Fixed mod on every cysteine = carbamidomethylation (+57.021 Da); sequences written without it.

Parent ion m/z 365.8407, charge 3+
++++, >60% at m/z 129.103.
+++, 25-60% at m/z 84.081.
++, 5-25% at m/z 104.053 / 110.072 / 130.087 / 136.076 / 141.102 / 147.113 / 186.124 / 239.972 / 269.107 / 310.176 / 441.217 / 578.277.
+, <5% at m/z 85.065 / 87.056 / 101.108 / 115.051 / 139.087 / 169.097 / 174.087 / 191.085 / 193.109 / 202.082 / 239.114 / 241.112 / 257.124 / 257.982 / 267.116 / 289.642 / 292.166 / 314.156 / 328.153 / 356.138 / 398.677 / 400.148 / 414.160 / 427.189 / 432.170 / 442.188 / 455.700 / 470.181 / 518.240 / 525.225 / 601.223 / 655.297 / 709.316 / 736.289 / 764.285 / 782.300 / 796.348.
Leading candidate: GKGGSMHMYK, very high
Modifications: none; Elemental formula: C46H74N14O13S2; Theoretical neutral mass: 1094.5001 Da; Error: +0.1 ppm; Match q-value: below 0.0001; Order taken from the database: G1-K2
Annotated peaks: 147.113 -> y1, 310.176 -> y2, 441.217 -> y3, 578.277 -> y4, 289.642 -> y4(2+), 709.316 -> y5, 796.348 -> y6, 398.677 -> y6(2+), 427.189 -> y7(2+), 455.700 -> y8(2+), 186.124 -> b2, 518.240 -> b6, 655.297 -> b7, 328.153 -> b7(2+), 129.103 -> y1-H2O, 130.087 -> y1-NH3, 292.166 -> y2-H2O, 169.097 -> b2-NH3, 202.082 -> internal GGS, 356.138 -> internal SMH, 400.148 -> internal MHM, 432.170 -> internal HMY, 84.081 -> imm(K-NH3), 101.108 -> imm(K), 104.053 -> imm(M), 110.072 -> imm(H), 136.076 -> imm(Y)

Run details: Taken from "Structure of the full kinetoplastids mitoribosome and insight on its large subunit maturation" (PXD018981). Organisms in this study: Leishmania tarentolae and Trypanosoma cruzi cruzi. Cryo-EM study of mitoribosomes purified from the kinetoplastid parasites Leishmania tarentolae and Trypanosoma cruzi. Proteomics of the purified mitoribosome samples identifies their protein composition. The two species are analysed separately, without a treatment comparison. Enzyme used for proteolysis: trypsin. Acquisition was done on Q Exactive.